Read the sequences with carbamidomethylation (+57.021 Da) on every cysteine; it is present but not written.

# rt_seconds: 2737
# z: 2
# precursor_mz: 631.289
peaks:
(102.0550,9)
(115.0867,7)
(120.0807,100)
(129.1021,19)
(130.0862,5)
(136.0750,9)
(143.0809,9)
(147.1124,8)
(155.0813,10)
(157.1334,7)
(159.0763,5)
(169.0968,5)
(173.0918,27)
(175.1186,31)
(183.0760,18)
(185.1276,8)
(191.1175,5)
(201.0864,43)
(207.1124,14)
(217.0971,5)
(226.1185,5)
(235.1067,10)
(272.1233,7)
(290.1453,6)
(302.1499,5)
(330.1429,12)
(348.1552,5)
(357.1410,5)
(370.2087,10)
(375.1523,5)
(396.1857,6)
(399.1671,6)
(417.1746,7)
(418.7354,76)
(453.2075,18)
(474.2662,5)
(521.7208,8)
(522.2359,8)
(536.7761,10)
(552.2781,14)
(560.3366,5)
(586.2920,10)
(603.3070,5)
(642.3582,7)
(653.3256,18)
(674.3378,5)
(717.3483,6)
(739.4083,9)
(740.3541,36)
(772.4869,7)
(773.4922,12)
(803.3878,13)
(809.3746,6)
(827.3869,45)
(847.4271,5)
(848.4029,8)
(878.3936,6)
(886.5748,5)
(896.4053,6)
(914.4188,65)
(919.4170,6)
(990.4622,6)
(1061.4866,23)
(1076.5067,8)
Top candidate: EAFSSSTVYDR
ID confidence: 0.99
Molecular formula: C54H80N14O21
Theoretical neutral mass: 1260.5622 Da
Intensity explained: 58%
Cleavages seen: 9 of 10
Protein match: Carboxypeptidase Q (Mp_1g21900, A0AAF6ASW2)
Position in protein: 64-74
Species: Marchantia polymorpha
Neutral mass: 1260.563 Da
Order not shown by the fragments: E1-A2
Explained peaks:
immonium F	120.0807
y8+	914.4188
y7+	827.3869
b2+	201.0864
y6+	740.3541
y1+	175.1186
a2+	173.0918
y9+	1061.4866
y3+	453.2075
y5+	653.3256
b2-H2O+	183.0760
int FS-CO	207.1124
y4+	552.2781
b3-H2O+	330.1429
int FS	235.1067
immonium Y	136.0750
a1+	102.0550
b4-H2O+	417.1746
y2+	290.1453
y8-H2O+	896.4053
int FS-H2O	217.0971
b3+	348.1552

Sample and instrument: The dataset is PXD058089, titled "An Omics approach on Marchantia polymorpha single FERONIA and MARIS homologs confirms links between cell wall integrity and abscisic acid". The material is from Marchantia polymorpha. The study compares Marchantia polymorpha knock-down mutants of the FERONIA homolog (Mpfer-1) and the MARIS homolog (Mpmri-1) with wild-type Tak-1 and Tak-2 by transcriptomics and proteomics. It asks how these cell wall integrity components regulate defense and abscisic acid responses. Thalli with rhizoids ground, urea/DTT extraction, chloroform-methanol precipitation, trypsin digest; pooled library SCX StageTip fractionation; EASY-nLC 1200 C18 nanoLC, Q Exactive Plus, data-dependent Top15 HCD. Recorded for this sample: run type: fraction series; material: thallus with rhizoids; pooled conditions: Tak-1, Tak-2, Mpfer-1, Mpmri-1; extract: strong cation exchange fractionation; fraction: SCX fraction 5. The enzyme used for digestion was trypsin. Note that the data were acquired on Q Exactive Plus with HCD fragmentation.